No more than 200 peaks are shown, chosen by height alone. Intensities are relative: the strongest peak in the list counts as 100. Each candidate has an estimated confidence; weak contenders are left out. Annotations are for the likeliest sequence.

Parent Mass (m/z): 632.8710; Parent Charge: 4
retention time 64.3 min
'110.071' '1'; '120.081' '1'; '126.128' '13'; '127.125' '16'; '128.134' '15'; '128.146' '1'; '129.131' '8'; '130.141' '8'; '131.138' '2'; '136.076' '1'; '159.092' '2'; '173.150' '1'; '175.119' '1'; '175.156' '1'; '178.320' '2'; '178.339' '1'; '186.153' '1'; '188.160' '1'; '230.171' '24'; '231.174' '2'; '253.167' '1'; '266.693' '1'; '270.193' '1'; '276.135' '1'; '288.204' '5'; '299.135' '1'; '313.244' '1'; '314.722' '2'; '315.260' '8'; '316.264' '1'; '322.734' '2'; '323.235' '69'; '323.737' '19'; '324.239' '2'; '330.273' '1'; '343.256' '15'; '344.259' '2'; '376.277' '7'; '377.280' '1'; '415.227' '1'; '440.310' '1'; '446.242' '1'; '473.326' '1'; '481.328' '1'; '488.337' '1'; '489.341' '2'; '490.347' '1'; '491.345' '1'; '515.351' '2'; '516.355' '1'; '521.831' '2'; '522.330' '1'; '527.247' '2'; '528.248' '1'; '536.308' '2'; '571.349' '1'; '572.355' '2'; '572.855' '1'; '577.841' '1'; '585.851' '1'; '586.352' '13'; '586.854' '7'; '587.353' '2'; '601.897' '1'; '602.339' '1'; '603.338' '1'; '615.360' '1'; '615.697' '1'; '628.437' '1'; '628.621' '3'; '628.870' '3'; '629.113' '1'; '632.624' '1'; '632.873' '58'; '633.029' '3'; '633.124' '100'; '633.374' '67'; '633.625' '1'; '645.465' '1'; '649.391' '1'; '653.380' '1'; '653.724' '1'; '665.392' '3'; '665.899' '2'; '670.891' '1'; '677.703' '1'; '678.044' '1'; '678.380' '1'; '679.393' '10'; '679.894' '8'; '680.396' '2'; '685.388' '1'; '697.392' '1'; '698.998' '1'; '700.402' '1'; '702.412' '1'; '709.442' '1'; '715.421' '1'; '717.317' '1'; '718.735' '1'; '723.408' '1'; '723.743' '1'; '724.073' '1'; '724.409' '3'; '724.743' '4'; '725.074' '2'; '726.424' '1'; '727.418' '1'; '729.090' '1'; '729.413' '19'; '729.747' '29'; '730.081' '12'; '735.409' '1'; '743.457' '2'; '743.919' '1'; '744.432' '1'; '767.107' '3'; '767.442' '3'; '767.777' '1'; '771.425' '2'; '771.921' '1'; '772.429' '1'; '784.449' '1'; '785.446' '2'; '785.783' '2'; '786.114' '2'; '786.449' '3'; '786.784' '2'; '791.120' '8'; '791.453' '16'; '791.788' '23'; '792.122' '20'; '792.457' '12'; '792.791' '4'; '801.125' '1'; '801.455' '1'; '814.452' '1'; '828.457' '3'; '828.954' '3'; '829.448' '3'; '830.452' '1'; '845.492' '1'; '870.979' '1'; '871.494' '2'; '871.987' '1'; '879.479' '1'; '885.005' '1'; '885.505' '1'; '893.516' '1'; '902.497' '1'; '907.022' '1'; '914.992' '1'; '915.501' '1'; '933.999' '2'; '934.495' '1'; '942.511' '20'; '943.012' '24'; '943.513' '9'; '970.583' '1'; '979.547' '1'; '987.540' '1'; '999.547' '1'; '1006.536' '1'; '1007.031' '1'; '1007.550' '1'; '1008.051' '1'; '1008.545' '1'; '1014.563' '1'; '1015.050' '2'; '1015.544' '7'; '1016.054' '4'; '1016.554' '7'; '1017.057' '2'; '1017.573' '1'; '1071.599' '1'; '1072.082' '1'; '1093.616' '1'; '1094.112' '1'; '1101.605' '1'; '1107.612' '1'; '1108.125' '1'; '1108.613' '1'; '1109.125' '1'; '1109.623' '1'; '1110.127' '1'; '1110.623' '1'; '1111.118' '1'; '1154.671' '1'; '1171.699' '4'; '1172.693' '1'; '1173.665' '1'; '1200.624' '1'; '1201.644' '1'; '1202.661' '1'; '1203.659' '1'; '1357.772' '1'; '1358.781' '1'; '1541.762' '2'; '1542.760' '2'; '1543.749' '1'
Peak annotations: 633.124 is p^4+ M+1 | 323.235 is y3^2+ | 633.374 is p^4+ M+2 | 632.873 is p^4+ | 729.747 is y14^3+ M+1 | 943.012 is b12^2+ M+1 | 230.171 is tag ion | 942.511 is b12^2+ | 323.737 is y3^2+ M+1 | 729.413 is y14^3+ | 127.125 is reporter | 343.256 is b1 | 128.134 is reporter | 586.352 is b6^2+ | 126.128 is reporter | 730.081 is y14^3+ M+2 | 679.393 is b7^2+ | 943.513 is b12^2+ M+2 | 129.131 is reporter | 315.260 is a1 | 679.894 is b7^2+ M+1 | 130.141 is reporter | 376.277 is y1 | 586.854 is b6^2+ M+1 | 1171.699 is b6 | 829.448 is internal-PMNK[TMT6plex]E | 628.621 is p-17^4+ | 828.457 is b10^2+ | 628.870 is p-17^4+ M+1 | 828.954 is b10^2+ M+1 | 771.425 is b9^2+ | 680.396 is b7^2+ M+2 | 515.351 is y2-17 | 933.999 is b12-17^2+ | 314.722 is y3-17^2+ | 743.457 is y4-17 | 527.247 is internal-PSNLD | 344.259 is b1 M+1 | 159.092 is Imm-W | 587.353 is b6^2+ M+2 | 521.831 is b5^2+ | 324.239 is y3^2+ M+2 | 131.138 is reporter | 231.174 is tag ion M+1 | 885.505 is b11^2+ M+1 | 645.465 is y3 | 628.437 is y3-17 | 1172.693 is b6 M+1 | 743.919 is y10^2+ | 633.625 is p^4+ M+3 | 316.264 is a1 M+1 | 653.380 is y12^3+ | 1357.772 is b7 | 700.402 is internal-PMNK[TMT6plex] | 771.921 is b9^2+ M+1 | 571.349 is b3 | 522.330 is b5^2+ M+1 | 934.495 is b12-17^2+ M+1 | 377.280 is y1 M+1 | 1154.671 is b6-17 | 772.429 is b9^2+ M+2 | 615.360 is y11^3+ | 970.583 is y6-17 | 830.452 is internal-PMNK[TMT6plex]E M+1 | 885.005 is b11^2+ | 685.388 is b4 | 1093.616 is y14^2+ | 615.697 is y11^3+ M+1 | 270.193 is internal-LR | 516.355 is y2-17 M+1 | 1094.112 is y14^2+ M+1 | 299.135 is internal-PSN | 1358.781 is b7 M+1 | 266.693 is y2^2+ | 577.841 is b6-17^2+ | 735.409 is y10-17^2+ | 440.310 is b2 | 528.248 is internal-PSNLD M+1
Best candidate: [TMT6plex]-LPMNK[TMT6plex]EWPSNLDLRK[TMT6plex], 99%
Modified residues: a TMT 6/10/11-plex tag on the N-terminus, a TMT 6/10/11-plex tag on K5 and a TMT 6/10/11-plex tag on K15 | Formula: C106[13C]12H193N26[15N]3O29S | Calculated monoisotopic mass: 2527.4553 Da | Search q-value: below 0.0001 | Source protein: Carbamoyl-phosphate synthase [ammonia], mitochondrial (CPS1, P31327) | Protein positions: 827-841

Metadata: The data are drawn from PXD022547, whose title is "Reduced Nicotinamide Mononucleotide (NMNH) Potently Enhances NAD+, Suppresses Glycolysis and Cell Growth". Origin (species): Homo sapiens. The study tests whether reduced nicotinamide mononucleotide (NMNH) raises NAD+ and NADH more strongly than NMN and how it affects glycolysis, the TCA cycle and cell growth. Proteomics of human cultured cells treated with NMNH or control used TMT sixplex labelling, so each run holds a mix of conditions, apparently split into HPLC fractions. Sample conditions: material: cultured cells. Proteolysis was carried out with trypsin. MS/MS on Orbitrap Fusion Lumos, fragmentation by HCD.